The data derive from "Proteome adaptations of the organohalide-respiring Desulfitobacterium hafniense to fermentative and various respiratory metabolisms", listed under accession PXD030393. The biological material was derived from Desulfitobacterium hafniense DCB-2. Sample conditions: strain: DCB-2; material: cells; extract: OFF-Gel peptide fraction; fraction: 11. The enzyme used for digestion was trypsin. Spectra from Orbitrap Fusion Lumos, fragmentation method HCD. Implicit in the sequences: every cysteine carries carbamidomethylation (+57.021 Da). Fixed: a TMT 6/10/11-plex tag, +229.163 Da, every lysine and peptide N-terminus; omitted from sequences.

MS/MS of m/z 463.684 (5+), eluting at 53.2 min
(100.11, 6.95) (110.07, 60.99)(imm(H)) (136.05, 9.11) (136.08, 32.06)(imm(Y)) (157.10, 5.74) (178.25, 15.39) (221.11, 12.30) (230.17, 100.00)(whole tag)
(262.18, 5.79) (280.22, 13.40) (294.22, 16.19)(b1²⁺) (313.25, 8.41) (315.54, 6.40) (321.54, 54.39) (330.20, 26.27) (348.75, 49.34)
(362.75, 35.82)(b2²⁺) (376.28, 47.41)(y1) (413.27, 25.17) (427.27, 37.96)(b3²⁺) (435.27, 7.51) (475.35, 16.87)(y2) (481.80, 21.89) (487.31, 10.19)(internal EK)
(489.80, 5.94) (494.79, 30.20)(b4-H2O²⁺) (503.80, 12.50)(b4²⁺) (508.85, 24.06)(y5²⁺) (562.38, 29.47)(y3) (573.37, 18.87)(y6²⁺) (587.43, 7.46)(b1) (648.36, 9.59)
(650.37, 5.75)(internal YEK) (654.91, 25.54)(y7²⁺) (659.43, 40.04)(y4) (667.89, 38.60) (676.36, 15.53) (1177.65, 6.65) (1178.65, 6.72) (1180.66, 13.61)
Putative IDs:
- KHEH(ox)YEKPSVK, 0.75
Precursor neutral mass: 2313.384 Da